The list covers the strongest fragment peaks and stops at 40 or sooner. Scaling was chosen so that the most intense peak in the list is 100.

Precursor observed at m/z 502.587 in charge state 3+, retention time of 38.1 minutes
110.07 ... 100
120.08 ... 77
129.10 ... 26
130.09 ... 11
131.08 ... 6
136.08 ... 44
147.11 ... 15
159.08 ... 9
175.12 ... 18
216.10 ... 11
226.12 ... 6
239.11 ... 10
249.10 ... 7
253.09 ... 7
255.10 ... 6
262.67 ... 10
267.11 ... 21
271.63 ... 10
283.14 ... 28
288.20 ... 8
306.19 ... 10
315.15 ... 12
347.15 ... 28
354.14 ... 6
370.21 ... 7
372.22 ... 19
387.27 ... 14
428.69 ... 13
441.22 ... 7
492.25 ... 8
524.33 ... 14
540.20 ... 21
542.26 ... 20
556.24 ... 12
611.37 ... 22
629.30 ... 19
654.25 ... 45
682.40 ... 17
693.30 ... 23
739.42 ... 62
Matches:
  HESADNLGASHVLR | confident, 99%
Modified residues: none
Monoisotopic mass: 1504.7383 Da
Measured neutral mass: 1504.739 Da
Fragment assignments:
- Imm-H, 110.07
- int. SA-CO, 131.08
- int. SA, 159.08
- y1, 175.12
- int. GAS, 216.10
- a2, 239.11
- b2-H2O, 249.10
- y4 2+, 262.67
- b2, 267.11
- y2, 288.20
- y5 2+, 306.19
- b3, 354.14
- y7 2+, 370.21
- y3, 387.27
- y4, 524.33
- b5, 540.20
- y5, 611.37
- b6, 654.25
- y6, 682.40
- y7, 739.42

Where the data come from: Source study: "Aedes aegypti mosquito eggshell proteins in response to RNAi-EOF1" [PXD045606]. The analysed material came from Aedes aegypti aegypti. Sample details: material: eggshell from mature ovarian follicles; extract: 6 M guanidine hydrochloride extraction, gel band; time: 4 days after blood meal. Enzyme used for proteolysis: trypsin. MS used: Q Exactive Plus.